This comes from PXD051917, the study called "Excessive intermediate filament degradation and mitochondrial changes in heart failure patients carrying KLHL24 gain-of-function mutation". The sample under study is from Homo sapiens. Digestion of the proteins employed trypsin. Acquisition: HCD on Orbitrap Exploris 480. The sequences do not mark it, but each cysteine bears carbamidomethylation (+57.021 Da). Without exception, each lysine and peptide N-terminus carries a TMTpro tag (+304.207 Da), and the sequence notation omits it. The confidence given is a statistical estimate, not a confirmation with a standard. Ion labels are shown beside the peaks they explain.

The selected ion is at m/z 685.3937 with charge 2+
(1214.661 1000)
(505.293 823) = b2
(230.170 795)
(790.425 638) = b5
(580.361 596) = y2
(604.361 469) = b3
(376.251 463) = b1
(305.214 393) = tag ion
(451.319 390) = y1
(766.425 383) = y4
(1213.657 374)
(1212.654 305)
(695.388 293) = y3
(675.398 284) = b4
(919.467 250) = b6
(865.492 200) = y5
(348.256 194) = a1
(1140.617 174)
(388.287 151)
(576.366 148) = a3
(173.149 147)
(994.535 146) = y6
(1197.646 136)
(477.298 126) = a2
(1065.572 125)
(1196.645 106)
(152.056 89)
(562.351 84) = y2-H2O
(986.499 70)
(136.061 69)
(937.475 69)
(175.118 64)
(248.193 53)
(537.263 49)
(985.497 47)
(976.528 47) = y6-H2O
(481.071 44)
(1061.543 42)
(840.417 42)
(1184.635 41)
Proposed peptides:
  AEVADEK (0.99)
Mods: only the fixed ones; Elemental formula: C47[13C]14H102N10[15N]4O20; Share of listed intensity explained: 60%; Bond coverage: 6 of 6; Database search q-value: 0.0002; Measured neutral mass: 1368.773 Da; Residues the ladder does not order: none